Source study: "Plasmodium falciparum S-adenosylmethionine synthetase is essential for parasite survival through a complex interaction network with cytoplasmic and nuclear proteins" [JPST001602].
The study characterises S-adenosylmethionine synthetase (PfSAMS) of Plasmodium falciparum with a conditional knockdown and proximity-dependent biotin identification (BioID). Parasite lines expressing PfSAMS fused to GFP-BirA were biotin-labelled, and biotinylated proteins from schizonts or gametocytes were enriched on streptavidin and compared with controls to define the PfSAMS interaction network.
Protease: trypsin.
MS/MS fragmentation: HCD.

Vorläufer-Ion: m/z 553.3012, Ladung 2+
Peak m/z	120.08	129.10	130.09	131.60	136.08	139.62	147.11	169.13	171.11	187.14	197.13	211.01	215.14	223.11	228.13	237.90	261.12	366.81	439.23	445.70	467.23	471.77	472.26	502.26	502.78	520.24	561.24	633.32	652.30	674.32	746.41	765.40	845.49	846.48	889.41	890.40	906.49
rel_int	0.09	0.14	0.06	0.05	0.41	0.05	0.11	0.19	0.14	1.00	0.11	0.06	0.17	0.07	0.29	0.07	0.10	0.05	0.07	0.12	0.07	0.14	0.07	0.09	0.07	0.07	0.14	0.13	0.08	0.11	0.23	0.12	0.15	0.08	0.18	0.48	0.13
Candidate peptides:
* YPVLLSNGDK, probability 99%
PTMs: none
Molecular formula: C50H80N12O16
Mass error: +5.7 ppm
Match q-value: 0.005
Neutral mass: 1104.588 Da
Peak assignments: 129.10 (y1-18), 130.09 (y1-17), 136.08 (imm(Y)), 147.11 (y1), 261.12 (b2), 471.77 (y9^2), 520.24 (y5), 633.32 (y6), 746.41 (y7), 845.49 (y8)